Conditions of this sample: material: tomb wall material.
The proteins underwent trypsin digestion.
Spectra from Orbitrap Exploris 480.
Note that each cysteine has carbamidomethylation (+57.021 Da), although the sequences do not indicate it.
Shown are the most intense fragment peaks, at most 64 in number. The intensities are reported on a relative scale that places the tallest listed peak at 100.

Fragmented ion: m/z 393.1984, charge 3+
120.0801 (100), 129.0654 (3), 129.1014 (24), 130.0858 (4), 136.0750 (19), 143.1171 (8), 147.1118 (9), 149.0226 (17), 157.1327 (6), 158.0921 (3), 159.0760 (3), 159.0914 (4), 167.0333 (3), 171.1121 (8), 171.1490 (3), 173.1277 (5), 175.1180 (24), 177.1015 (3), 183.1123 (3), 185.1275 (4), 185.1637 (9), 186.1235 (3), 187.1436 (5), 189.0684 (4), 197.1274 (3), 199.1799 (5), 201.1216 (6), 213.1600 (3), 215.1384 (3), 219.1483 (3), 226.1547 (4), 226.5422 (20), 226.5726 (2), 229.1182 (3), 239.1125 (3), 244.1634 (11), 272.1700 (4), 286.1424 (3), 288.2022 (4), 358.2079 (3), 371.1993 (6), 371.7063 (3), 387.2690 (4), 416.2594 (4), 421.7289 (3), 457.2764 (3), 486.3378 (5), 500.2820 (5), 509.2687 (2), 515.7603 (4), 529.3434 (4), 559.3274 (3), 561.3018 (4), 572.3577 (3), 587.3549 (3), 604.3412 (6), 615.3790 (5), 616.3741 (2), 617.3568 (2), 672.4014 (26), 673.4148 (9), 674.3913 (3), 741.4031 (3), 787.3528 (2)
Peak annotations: {"imm F": 120.0801, "y1-H2O": 129.1014, "y1-NH3": 130.0858, "y1": 147.1118, "a2": 177.1015, "y2-H2O": 226.1547, "y2": 244.1634, "y3": 358.2079, "y7^2": 421.7289, "y4": 457.2764, "y9^2": 515.7603, "y5": 604.3412, "y6": 741.4031}
Suggested sequence: FGMTHFVNPK (confidence 99%)
Formula: C55H80N14O13S; Monoisotopic mass: 1176.5750 Da; Precursor error: -1.4 ppm; Matched intensity: 38%; Bond coverage: 8 of 9; Observed mass: 1176.573 Da; Order not shown by the fragments: G2-M3